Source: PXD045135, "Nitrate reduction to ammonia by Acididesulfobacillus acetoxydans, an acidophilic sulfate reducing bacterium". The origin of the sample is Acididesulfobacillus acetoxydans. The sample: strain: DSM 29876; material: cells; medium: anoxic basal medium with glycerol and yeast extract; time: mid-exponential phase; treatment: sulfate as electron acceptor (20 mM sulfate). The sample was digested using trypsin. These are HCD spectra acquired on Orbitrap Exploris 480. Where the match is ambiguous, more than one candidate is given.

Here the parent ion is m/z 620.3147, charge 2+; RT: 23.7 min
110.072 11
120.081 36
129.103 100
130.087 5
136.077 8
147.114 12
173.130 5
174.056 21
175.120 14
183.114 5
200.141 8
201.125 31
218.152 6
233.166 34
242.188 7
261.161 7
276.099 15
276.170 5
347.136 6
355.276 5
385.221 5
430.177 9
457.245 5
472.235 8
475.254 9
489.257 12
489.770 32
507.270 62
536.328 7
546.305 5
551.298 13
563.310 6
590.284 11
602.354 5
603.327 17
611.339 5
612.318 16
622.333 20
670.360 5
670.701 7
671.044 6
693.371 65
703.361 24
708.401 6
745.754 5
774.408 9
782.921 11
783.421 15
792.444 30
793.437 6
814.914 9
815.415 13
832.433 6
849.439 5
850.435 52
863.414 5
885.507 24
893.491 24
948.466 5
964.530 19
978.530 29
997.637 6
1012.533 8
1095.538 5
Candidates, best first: {"GW[Dioxidation]ATVAAFQTR": "90%"}
Mods: dioxidation on W2; Chemical formula: C55H82N16O17; Theoretical neutral mass: 1238.6044 Da; Error: +8.4 ppm; Explained intensity: 26%; Source protein: Sulfate adenylyltransferase (sat, A0A8S0WL52); Location: 190-200; Neutral mass: 1238.615 Da; Order taken from the database: G1-W2, F8-Q9
Matched peaks: 693.371 is y(6), 120.081 is F immonium, 792.444 is y(7), 893.491 is y(8), 622.333 is y(5), 964.530 is y(9), 276.099 is b(2), 175.120 is y(1), 551.298 is y(4), 430.177 is b(4)-18, 347.136 is b(3), 276.170 is y(2)